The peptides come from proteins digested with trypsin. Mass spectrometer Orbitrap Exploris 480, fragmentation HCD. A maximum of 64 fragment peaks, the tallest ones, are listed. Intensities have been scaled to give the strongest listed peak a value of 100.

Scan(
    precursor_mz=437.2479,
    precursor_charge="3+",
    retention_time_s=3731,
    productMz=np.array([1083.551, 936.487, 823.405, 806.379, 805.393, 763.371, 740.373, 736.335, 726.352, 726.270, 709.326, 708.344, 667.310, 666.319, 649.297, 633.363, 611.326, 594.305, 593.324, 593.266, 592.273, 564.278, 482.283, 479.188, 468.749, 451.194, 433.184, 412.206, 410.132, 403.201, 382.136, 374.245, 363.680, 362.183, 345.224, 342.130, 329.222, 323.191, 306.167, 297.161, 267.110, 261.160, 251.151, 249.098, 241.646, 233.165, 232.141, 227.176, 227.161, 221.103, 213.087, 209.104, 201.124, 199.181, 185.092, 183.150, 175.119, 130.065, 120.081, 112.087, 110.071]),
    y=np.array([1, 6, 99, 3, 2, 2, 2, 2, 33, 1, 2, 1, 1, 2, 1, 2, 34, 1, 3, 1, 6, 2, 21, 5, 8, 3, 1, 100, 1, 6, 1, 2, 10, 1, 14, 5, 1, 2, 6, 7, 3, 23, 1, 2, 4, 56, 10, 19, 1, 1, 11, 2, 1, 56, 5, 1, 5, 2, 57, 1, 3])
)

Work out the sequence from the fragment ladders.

In neutral form, the 3+ precursor at m/z 437.2479 has a mass of 1308.722 Da.

y series | from C-terminus | start H2O + H+ (19.018):
y1 175.119: +156.101 = R
y2 232.141: +57.022 = G
y3 345.224: +113.083 = L/I
y4 482.283: +137.059 = H
y5 611.326: +129.043 = E
y6 726.352: +115.026 = D
y7 823.405: +97.053 = P
y8 936.487: +113.082 = L/I
y9 1083.551: +147.064 = F
Going from the last y ion to the whole peptide (MH+): 226.18 = possibly L/I + L/I

For the b series, read from the N-terminus and start from a proton (1.007):
b2 227.176: +226.169 = possibly L/I + L/I
b3 374.245: +147.069 = F

The steps fix [226.169]FLPDEHLGR, where a mass stands for residues that they leave open. Leu and Ile weigh the same, so both are written L.

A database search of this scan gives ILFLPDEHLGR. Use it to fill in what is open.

Gap 226.169 -> IL (226.168)
Whole peptide: calculated 1308.719 Da, measured 1308.722.

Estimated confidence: firm, 99%
Annotated peaks: 110.07 = Imm-H; 112.09 = Imm-R-NH3; 120.08 = Imm-F; 175.12 = y1; 185.09 = int. PD-CO; 199.18 = a2; 213.09 = int. PD; 227.18 = b2; 232.14 = y2; 233.17 = int. LF-CO; 241.65 = y4^2+; 249.10 = int. EH-H2O; 251.15 = int. HL; 261.16 = int. LF; 267.11 = int. EH; 297.16 = y5-H2O^2+; 306.17 = y5^2+; 342.13 = int. PDE; 345.22 = y3; 363.68 = y6^2+; 374.25 = b3; 382.14 = int. DEH; 403.20 = y7-H2O^2+; 412.21 = y7^2+; 468.75 = y8^2+; 479.19 = int. PDEH; 482.28 = y4; 592.27 = int. PDEHL; 594.31 = y5-NH3; 611.33 = y5; 649.30 = int. PDEHLG; 708.34 = y6-H2O; 709.33 = y6-NH3; 726.35 = y6; 805.39 = y7-H2O; 806.38 = y7-NH3; 823.41 = y7; 936.49 = y8; 1083.55 = y9